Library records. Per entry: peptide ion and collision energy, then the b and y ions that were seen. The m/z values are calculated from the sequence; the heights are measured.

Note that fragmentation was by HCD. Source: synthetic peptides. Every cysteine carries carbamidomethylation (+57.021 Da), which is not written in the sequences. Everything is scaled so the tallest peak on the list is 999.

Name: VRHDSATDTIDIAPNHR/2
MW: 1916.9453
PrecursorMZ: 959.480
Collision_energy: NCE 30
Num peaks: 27
175.119 360 y1+
256.177 150 b2+
312.178 80 y2+
393.236 60 b3+
508.263 500 b4+
523.274 170 y4+
594.311 150 y5+
595.295 40 b5+
707.395 999 y6+
767.379 20 b7+
822.422 60 y7+
831.895 100 y15++
882.406 599 b8+
909.946 30 y16++
935.506 40 y8+
1036.553 559 y9+
1096.538 40 b10+
1151.580 40 y10+
1211.565 699 b11+
1252.628 30 y11+
1323.665 40 y12+
1324.649 80 b12+
1395.686 80 b13+
1410.697 340 y13+
1525.724 50 y14+
1662.783 100 y15+
1743.841 110 b16+

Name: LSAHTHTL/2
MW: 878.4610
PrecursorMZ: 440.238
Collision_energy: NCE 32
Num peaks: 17
132.102 200 y1+
201.123 470 b2+
233.150 739 y2+
304.661 480 y5++
324.167 290 b6++
340.180 260 y6++
370.208 599 y3+
374.690 999 b7++
383.696 839 y7++
409.219 180 b4+
471.256 420 y4+
510.267 210 b5+
608.315 460 y5+
647.326 300 b6+
679.352 390 y6+
748.374 649 b7+
766.384 899 y7+

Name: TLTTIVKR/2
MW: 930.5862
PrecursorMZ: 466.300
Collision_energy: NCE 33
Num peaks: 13
175.119 180 y1+
215.139 490 b2+
258.187 20 y4++
303.214 40 y2+
308.711 20 y5++
316.187 50 b3+
359.235 120 y6++
402.282 120 y3+
415.777 40 y7++
515.366 180 y4+
616.414 310 y5+
717.462 999 y6+
830.546 30 y7+

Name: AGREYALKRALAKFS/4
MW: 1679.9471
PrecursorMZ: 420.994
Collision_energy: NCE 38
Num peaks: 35
106.050 779 y1+
129.066 160 b2+
143.087 20 b3++
207.608 70 b4++
253.118 999 y2+
285.167 789 b3+
289.140 50 b5++
324.659 30 b6++
345.222 40 y9+++
349.202 50 b9+++
368.901 10 y10+++
372.881 20 b10+++
381.213 130 y3+
396.740 30 y7++
410.575 20 b11+++
414.210 859 b4+
460.787 200 y8++
476.953 60 b13+++
517.329 140 y9++
523.299 220 b9++
525.975 40 b14+++
537.311 70 y14+++
552.848 70 y10++
558.817 140 b10++
577.273 739 b5+
615.359 589 b11++
634.380 20 y11++
648.310 450 b6+
650.878 350 b12++
714.925 240 b13++
761.394 90 b7+
792.473 30 y7+
889.489 20 b8+
920.568 20 y8+
1033.652 30 y9+

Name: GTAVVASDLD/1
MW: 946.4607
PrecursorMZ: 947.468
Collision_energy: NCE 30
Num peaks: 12
159.076 30 b2+
230.114 220 b3+
247.129 140 y2+
329.182 999 b4+
362.156 20 y3+
428.250 260 b5+
449.188 30 y4+
499.287 180 b6+
520.225 60 y5+
586.320 50 b7+
619.293 70 y6+
701.346 50 b8+

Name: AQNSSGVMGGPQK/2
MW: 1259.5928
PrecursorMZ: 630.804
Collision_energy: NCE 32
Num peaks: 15
147.113 90 y1+
200.103 799 b2+
275.171 20 y2+
314.146 140 b3+
372.224 220 y3+
401.178 50 b4+
429.246 160 y4+
486.267 390 y5+
595.285 20 y12++
617.308 490 y6+
716.376 90 y7+
773.397 450 y8+
860.429 500 y9+
947.461 410 y10+
1061.504 999 y11+

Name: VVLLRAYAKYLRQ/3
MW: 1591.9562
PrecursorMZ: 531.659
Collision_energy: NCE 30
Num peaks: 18
147.076 20 y1+
199.144 140 b2+
290.166 10 y4++
303.178 10 y2+
354.214 20 y5++
389.732 10 y6++
416.262 50 y3+
579.325 140 y4+
584.833 20 y9++
589.358 20 b10++
641.375 130 y10++
652.450 10 b6+
697.917 999 y11++
707.420 40 y5+
747.451 310 y12++
778.457 20 y6+
815.514 20 b7+
886.551 40 b8+

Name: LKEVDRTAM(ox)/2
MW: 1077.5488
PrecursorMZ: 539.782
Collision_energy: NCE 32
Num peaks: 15
166.053 90 y1+
237.090 30 y2+
242.186 160 b2+
371.229 110 b3+
457.259 20 b8++
483.240 410 y8++
494.239 60 y4+
585.324 10 b5+
609.266 150 y5+
708.334 330 y6+
741.425 10 b6+
837.377 999 y7+
842.473 10 b7+
913.510 40 b8+
965.472 50 y8+

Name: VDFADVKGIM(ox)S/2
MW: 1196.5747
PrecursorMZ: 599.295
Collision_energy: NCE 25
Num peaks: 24
106.050 40 y1+
215.103 999 b2+
253.085 460 y2+
362.171 549 b3+
366.169 10 y3+
388.203 20 b7++
423.191 70 y4+
433.208 230 b4+
473.256 10 b9++
492.247 549 y9++
546.773 140 b10++
548.235 190 b5+
549.760 40 y10++
551.286 340 y5+
647.304 90 b6+
650.354 310 y6+
765.381 799 y7+
775.398 10 b7+
832.420 40 b8+
836.418 659 y8+
945.504 180 b9+
983.487 529 y9+
1092.539 10 b10+
1098.514 260 y10+